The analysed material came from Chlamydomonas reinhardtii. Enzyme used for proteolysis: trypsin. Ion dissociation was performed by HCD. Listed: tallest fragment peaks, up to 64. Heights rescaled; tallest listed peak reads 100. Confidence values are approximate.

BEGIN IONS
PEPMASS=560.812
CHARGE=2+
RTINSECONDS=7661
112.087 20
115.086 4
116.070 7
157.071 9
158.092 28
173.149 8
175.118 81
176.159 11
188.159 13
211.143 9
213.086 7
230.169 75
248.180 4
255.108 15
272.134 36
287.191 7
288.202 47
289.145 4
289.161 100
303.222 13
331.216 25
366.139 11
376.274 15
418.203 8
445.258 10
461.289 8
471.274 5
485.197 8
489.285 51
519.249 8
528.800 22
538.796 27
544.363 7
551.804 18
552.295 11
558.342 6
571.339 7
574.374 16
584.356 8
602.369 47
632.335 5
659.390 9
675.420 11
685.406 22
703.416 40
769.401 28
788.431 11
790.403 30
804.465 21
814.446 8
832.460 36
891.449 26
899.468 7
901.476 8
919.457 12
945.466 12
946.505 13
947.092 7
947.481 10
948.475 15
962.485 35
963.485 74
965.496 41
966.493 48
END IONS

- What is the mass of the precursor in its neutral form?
  1119.609 Da, calculated as (m/z − 1.00728) × 2.

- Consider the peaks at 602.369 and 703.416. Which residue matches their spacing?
  Gap 101.047: threonine (T), residue mass 101.048.

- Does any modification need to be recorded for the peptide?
  Yes, it bears a TMT 6/10/11-plex tag on the N-terminus.

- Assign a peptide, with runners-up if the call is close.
  1) (tmt)-TGTLTENR | secure, 99%

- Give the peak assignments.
  immonium R-NH3 (112.087); y1-NH3+ (158.092); y1+ (175.118); whole tag (230.169); y2-NH3+ (272.134); y2+ (289.161); a1+ (303.222); b1+ (331.216); y3+ (418.203); a3+ (461.289); b3-H2O+ (471.274); b3+ (489.285); y4+ (519.249); prec-H2O++ (551.804); prec-NH3++ (552.295); a4+ (574.374); b4-H2O+ (584.356); b4+ (602.369); y5+ (632.335); a5+ (675.420); b5-H2O+ (685.406); b5+ (703.416); y7+ (790.403); a6+ (804.465); b6-H2O+ (814.446); b6+ (832.460); b7+ (946.505)